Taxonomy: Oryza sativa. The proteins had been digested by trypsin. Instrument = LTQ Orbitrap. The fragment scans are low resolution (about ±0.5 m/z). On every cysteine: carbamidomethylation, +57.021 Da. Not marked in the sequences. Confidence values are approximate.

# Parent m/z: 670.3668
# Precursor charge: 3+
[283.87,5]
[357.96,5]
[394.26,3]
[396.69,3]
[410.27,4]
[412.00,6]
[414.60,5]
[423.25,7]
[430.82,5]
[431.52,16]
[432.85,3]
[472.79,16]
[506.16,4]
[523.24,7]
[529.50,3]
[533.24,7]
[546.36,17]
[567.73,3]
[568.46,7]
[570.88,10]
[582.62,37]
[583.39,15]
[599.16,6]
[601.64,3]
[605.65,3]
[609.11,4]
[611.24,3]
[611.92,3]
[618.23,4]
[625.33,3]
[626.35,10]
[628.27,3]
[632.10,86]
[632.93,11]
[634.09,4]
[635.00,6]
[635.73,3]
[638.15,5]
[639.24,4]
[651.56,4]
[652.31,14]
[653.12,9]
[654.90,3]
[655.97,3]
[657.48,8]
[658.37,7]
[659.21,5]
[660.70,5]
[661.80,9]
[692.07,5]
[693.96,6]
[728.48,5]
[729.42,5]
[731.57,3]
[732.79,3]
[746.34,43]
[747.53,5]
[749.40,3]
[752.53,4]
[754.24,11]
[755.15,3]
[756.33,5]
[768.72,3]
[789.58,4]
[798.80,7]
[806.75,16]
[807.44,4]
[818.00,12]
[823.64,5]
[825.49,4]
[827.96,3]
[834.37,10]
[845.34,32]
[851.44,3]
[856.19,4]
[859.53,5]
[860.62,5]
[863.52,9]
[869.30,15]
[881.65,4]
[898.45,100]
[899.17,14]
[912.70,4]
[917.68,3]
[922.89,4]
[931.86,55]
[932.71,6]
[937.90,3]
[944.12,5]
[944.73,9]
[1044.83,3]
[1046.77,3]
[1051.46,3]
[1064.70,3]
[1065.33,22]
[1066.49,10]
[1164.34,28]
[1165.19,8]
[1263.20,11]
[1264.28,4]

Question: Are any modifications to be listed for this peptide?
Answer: No reportable modification.

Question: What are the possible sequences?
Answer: IAVITQGADPVVVAEDGQVK
P(correct): 99%

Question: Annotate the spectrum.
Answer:
y9++ 472.79
y5 546.36
y11++ 570.88
b12++ 582.62
b6 626.35
y12++ 628.27
b13++ 632.10
y7 746.34
y7 isotope 747.53
b8 754.24
b8 isotope 755.15
y15++ 756.33
y16++ 806.75
y8 845.34
y17++ 863.52
b9 869.30
b19++ 931.86
b11 1065.33
b11 isotope 1066.49
b12 1164.34
b12 isotope 1165.19

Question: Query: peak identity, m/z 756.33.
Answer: The signal at m/z 756.33 is annotated y15++: the last 15 residues (QGADPVVVAEDGQVK), charge 2+.

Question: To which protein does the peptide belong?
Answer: Adenosine kinase (Os02g0625500, Q0DZE5), residues 292 to 311; the same sequence is also encoded elsewhere (other genes: 2).

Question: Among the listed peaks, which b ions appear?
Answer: b6, b8, b9, b11, b12, b13 and b19.

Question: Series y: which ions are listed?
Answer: y5, y7, y8, y9, y11, y12, y15, y16 and y17.